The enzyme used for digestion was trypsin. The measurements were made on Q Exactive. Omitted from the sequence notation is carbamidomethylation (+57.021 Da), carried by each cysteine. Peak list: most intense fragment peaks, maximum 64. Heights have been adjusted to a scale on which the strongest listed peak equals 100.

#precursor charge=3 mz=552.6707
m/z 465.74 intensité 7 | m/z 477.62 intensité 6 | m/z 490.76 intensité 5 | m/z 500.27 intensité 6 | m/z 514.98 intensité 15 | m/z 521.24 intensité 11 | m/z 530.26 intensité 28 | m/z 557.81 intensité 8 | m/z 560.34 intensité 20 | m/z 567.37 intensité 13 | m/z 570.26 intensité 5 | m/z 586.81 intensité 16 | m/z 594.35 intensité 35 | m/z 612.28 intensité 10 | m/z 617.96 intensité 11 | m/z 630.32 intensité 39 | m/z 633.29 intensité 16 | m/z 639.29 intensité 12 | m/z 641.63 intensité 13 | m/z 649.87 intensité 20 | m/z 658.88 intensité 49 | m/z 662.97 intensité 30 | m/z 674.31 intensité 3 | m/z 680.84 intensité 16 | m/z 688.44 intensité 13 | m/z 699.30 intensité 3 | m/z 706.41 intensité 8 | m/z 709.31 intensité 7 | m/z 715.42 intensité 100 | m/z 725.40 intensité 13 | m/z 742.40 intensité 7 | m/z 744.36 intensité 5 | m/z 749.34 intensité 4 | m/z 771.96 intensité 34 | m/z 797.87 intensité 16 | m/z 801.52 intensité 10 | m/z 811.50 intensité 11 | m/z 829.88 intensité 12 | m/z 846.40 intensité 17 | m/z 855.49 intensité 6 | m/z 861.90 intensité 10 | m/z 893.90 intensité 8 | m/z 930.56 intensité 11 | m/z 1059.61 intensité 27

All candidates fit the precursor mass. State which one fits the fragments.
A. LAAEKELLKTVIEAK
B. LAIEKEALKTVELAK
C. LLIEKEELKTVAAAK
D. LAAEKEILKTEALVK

C, peptide LLIEKEELKTVAAAK. Tally of matched b and y ions: 1 for A, 1 for B, 10 for C and 1 for D.

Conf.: high
Peaks accounted for:
y6: 560.34
y7: 688.44
y8: 801.52
y9: 930.56
y10: 1059.61
y11++: 594.35
y12++: 658.88
y13++: 715.42
y14++: 771.96
y14+++: 514.98
b7: 855.49
y12-H2O++: 649.87
y13-H2O++: 706.41